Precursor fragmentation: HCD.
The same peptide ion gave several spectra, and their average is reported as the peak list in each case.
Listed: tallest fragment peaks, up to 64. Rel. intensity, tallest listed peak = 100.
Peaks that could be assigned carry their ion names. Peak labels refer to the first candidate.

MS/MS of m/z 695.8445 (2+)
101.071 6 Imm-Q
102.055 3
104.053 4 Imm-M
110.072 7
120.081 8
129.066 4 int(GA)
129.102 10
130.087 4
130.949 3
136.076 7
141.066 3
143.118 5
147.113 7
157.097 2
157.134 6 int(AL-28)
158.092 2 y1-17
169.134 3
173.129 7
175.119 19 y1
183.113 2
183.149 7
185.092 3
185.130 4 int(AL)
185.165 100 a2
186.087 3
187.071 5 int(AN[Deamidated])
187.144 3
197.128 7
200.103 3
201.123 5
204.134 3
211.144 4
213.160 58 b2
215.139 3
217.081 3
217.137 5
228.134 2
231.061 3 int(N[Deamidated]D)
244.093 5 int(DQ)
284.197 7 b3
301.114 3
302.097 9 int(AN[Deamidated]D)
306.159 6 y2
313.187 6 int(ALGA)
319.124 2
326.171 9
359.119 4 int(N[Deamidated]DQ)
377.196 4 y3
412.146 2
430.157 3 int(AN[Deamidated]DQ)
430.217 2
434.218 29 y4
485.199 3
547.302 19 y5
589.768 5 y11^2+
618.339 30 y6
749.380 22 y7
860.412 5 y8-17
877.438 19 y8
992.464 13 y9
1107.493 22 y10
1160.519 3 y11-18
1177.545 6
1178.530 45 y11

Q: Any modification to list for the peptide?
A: Yes, it carries deamidation on N4.

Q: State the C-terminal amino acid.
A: Arginine, symbol R.

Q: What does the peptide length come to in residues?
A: Its length is 13 residues.

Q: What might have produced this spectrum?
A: LVAN[Deamidated]DQMALGAMR
Reliability: secure

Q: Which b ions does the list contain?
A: b2 and b3.